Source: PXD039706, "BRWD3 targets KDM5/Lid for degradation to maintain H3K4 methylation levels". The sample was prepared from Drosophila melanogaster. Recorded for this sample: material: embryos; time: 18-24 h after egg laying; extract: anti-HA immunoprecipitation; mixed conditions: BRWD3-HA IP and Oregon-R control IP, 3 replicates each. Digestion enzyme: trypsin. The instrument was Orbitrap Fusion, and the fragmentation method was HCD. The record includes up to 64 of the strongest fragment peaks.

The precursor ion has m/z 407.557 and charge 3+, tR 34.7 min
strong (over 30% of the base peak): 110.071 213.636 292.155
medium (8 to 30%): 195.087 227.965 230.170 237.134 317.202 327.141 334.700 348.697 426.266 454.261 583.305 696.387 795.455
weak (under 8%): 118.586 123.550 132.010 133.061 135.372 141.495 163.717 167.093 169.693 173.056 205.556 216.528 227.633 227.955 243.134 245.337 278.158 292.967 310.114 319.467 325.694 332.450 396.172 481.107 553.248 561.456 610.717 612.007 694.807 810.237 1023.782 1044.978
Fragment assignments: 110.071 -> imm(H), 133.061 -> y1, 167.093 -> HG-CO internal, 173.056 -> y2-NH3, 195.087 -> HG internal, 227.633 -> b2(2+), 230.170 -> whole tag, 237.134 -> VH internal, 243.134 -> EI internal, 292.155 -> b3(2+), 310.114 -> y3-NH3, 317.202 -> b1, 327.141 -> y3, 348.697 -> b4(2+), 426.266 -> a2, 454.261 -> b2, 583.305 -> b3, 696.387 -> b4, 795.455 -> b5
Proposed peptides: {"[+229.1629]-SHEIVVHGN": "99%"}
Calculated monoisotopic mass: 1219.6512 Da | Share of listed intensity explained: 63% | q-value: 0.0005 | From protein: IP12874p (Dmel\CG14257, Q9VB83) | Protein positions: 93-101 | Precursor neutral mass: 1219.649 Da | Specificity: one end was not made by the enzyme | Order not fixed by the main ion series: H7-G8